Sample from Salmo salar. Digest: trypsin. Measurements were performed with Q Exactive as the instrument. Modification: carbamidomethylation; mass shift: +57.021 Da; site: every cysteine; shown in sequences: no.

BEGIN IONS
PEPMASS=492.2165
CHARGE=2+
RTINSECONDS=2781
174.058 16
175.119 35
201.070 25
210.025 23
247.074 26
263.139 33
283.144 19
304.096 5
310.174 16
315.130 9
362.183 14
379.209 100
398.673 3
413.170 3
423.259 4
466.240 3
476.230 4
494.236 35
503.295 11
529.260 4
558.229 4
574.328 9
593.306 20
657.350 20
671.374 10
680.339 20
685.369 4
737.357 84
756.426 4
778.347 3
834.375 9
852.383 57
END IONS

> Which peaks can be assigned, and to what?
ion	m/z
y1 +R	175.119
y3 +FG	379.209
y4 +D	494.236
y5 +V	593.306
y6 +S	680.339
y7 +G	737.357
y8 +D	852.383
b2 +MD	247.074
b3 +G	304.096
y3-NH3	362.183
y4-H2O	476.230
y8-H2O	834.375

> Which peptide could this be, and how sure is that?
MDGSVDFGR
P(correct): 0.99